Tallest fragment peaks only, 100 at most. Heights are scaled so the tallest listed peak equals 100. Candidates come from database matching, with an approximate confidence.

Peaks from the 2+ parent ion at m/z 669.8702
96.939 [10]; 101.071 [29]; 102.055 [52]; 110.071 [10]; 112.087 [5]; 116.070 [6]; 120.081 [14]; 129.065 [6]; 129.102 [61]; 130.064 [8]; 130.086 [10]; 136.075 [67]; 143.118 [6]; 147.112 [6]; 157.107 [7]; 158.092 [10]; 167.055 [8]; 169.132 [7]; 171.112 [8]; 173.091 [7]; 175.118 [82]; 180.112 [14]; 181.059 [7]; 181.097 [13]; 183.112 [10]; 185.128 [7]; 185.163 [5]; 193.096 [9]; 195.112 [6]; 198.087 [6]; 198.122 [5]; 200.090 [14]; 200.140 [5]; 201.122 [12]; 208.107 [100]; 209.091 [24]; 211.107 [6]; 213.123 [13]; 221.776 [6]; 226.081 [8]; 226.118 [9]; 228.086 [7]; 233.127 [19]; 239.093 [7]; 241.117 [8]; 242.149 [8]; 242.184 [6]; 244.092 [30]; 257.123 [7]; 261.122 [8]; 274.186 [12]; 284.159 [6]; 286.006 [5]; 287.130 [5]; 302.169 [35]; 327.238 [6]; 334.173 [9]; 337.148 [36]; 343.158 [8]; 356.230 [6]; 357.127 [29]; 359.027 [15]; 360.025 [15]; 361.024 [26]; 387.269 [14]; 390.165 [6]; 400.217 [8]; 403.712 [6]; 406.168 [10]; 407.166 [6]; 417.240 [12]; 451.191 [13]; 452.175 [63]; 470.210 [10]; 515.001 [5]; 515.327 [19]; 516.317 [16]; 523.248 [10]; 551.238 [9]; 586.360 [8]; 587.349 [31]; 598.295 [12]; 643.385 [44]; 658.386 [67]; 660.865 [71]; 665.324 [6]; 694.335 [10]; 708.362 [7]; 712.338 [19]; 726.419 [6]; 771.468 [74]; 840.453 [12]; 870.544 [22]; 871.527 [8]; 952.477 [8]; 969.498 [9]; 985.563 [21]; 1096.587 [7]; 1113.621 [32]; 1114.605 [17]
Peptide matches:
1. QPQDVLAAVIER | 99%
PTMs: none; Theoretical neutral mass: 1337.7303 Da; Intensity explained: 51%; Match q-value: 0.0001; Protein match: Adenosine 5'-phosphosulfate reductase (cysH, A0A0K2G739); Protein positions: 24-35; Taxon: Nitrospira moscoviensis; Neutral mass: 1337.726 Da; Order taken from the database: Q1-P2, I10-E11
Fragment ions: y1+ = 175.118, y3+ = 417.240, y4+ = 516.317, y5+ = 587.349, y6+ = 658.386, y7+ = 771.468, y8+ = 870.544, y9+ = 985.563, y10+ = 1113.621, b2+ = 226.118, y1-H2O+ = 157.107, y1-NH3+ = 158.092, y2-NH3+ = 287.130, y3-NH3+ = 400.217, y10-NH3+ = 1096.587, b2-H2O+ = 208.107, b2-NH3+ = 209.091, b3-NH3+ = 337.148, b4-H2O+ = 451.191, b4-NH3+ = 452.175, b5-NH3+ = 551.238, a1+ = 101.071, a2+ = 198.122, precursor-H2O++ = 660.865, int AV-CO = 143.118, int AV = 171.112, int LA = 185.128, int AAV = 242.149, int QD = 244.092, int QDV = 343.158, imm E = 102.055, imm R-NH3 = 112.087

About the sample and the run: The origin of the sample is Nitrospira moscoviensis. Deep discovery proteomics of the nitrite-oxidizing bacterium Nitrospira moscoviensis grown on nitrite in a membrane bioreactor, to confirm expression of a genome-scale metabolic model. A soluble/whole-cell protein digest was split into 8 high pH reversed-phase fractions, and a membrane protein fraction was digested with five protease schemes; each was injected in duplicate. The sample: run type: fraction series; strain: M-1; genome: NZ_CP011801.1; material: cells; medium: NOB mineral salts medium with nitrite; setting: membrane bioreactor, steady state; extract: soluble protein fraction, high pH reversed-phase fractionated; fraction: high pH fraction 4. The digestion used trypsin. The instrument in this experiment was Q Exactive.